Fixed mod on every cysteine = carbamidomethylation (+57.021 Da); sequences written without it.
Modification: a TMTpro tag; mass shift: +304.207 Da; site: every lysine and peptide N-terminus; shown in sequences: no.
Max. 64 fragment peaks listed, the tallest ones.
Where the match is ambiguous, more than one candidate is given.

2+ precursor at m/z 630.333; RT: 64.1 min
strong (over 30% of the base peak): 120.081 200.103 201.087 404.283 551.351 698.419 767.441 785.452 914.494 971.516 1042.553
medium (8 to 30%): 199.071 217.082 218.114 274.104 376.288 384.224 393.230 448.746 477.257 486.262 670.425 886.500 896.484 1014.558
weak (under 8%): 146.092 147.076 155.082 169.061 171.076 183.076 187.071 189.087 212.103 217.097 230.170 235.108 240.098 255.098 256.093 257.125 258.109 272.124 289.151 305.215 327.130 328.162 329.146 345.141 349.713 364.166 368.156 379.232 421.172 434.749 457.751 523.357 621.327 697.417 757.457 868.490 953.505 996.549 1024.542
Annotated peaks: 120.081 (F immonium), 169.061 (int(EG-H2O)), 187.071 (int(EG)), 189.087 (int(SE-CO)), 199.071 (int(SE-H2O)), 200.103 (y2-H2O), 201.087 (y2-NH3), 217.082 (int(SE)), 217.097 (int(FS-H2O)), 218.114 (y2), 235.108 (int(FS)), 240.098 (int(EGA-H2O)), 256.093 (int(SEG-H2O)), 257.125 (int(GAQ)), 258.109 (int(EGA)), 272.124 (y3-NH3), 274.104 (int(SEG)), 289.151 (y3), 305.215 (whole tag), 328.162 (y4-H2O), 329.146 (y4-NH3), 345.141 (int(SEGA)), 376.288 (a1), 404.283 (b1), 421.172 (int(FSEG)), 523.357 (a2), 551.351 (b2), 621.327 (parent-H2O^2), 670.425 (a3), 698.419 (b3), 757.457 (a4), 767.441 (b4-H2O), 785.452 (b4), 886.500 (a5), 896.484 (b5-H2O), 914.494 (b5), 953.505 (b6-H2O), 971.516 (b6), 1014.558 (a7), 1024.542 (b7-H2O), 1042.553 (b7)
Top hit: VFFSEGAQA
Match probability: 99%
Competing matches: nothing close
Elemental formula: C52[13C]7H87N11[15N]2O17; Calculated monoisotopic mass: 1258.6518 Da; Cleavages seen: 7 of 8; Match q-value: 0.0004; Source protein: Methylcrotonoyl-CoA carboxylase subunit alpha, mitochondrial (Mccc1, Q99MR8); Residues: 693-701; Taxon: Mus musculus; Cleavage: one end was not made by the enzyme; Stretches of unproven order: Q8-A9

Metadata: The sample is from Mus musculus. Proximity biotinylation with an Arl13b-TurboID knock-in mouse was used to map the proteome of primary cilia in brain and compare it with kidney cilia. Streptavidin-enriched biotinylated proteins from TurboID and control tissues were quantified by multiplexed TMTpro proteomics after high-pH fractionation. Conditions of this sample: extract: streptavidin-enriched biotinylated proteins; fraction: fraction 5. Proteolysis: trypsin. Fragmented using HCD.